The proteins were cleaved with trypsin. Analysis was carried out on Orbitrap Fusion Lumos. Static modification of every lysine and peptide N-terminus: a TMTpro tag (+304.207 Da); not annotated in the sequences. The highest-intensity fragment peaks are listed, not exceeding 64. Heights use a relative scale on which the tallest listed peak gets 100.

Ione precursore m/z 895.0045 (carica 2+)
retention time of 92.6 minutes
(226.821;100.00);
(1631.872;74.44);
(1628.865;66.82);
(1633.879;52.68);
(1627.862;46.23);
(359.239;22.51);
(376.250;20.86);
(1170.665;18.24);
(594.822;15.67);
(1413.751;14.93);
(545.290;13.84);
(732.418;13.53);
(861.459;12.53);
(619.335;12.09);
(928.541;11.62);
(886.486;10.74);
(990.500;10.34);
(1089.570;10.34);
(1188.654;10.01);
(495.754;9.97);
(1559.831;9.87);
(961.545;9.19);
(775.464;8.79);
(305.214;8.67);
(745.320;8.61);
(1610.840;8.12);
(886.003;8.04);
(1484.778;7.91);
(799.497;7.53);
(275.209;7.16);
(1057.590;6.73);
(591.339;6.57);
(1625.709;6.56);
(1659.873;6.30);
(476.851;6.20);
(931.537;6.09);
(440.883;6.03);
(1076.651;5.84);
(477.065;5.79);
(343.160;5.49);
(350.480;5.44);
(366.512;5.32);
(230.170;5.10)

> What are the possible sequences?
ANELEEVVLEAIR (confidence 99%)

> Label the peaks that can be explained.
cleaved tag 305.214 | y3 359.239 | b1 376.250 | a3 591.339 | b3 619.335 | b4 732.418 | y7 799.497 | b5 861.459 | parent-H2O^2 886.003 | parent-NH3^2 886.486 | y8 928.541 | b6 990.500 | y9 1057.590 | b7 1089.570 | y10 1170.665 | y12 1413.751 | b11-NH3 1484.778